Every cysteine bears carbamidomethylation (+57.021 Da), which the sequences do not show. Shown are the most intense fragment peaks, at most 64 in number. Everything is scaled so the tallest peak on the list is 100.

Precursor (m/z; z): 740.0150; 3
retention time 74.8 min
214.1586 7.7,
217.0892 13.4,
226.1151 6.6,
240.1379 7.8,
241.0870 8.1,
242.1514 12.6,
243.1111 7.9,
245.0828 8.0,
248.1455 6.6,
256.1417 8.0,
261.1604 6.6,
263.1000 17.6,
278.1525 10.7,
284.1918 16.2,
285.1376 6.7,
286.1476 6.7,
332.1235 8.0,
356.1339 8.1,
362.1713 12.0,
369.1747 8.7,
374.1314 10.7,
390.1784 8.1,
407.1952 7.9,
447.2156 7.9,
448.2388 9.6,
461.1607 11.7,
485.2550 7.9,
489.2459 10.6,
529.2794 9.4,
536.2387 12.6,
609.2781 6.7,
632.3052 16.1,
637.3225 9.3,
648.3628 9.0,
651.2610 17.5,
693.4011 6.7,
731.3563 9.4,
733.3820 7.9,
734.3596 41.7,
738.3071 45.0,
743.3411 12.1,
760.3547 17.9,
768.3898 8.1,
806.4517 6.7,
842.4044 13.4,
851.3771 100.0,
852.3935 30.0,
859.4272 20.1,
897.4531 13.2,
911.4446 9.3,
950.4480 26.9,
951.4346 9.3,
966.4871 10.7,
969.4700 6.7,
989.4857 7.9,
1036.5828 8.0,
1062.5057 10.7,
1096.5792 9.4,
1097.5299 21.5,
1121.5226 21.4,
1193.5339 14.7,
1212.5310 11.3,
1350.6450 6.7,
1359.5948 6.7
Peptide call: IQENFQVFDFVLSDEEMK, 99%
Molecular formula: C100H148N22O33S
Precursor mass error: -3.1 ppm
Matched intensity: 52%
Cleavages seen: 13 of 17
Precursor neutral mass: 2217.023 Da
Ions assigned:
| m/z | ion |
|---|---|
| 851.3771 | y7 |
| 738.3071 | y6 |
| 950.4480 | y8 |
| 1097.5299 | y9 |
| 1121.5226 | b9 |
| 859.4272 | b7 |
| 760.3547 | b6 |
| 263.1000 | int FD |
| 651.2610 | y5 |
| 632.3052 | b5 |
| 842.4044 | b7-17 |
| 536.2387 | y4 |
| 242.1514 | b2 |
| 743.3411 | b6-17 |
| 362.1713 | int VFD |
| 1212.5310 | y10 |
| 278.1525 | y2 |
| 489.2459 | int NFQV |
| 390.1784 | int NFQ |
| 407.1952 | y3 |
| 989.4857 | b8-17 |
| 214.1586 | a2 |
| 1359.5948 | y11 |
| 1350.6450 | b11-17 |

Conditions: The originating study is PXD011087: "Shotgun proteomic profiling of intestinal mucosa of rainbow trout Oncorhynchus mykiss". The sample derives from Oncorhynchus mykiss. Conditions of this sample: material: posterior intestinal mucosa; treatment: Yersinia ruckeri biotype 2 (A7959-11) bath exposure; time: 3 days post exposure; extract: FASP tryptic digest. enzyme=trypsin. Instrument of acquisition: TripleTOF 5600.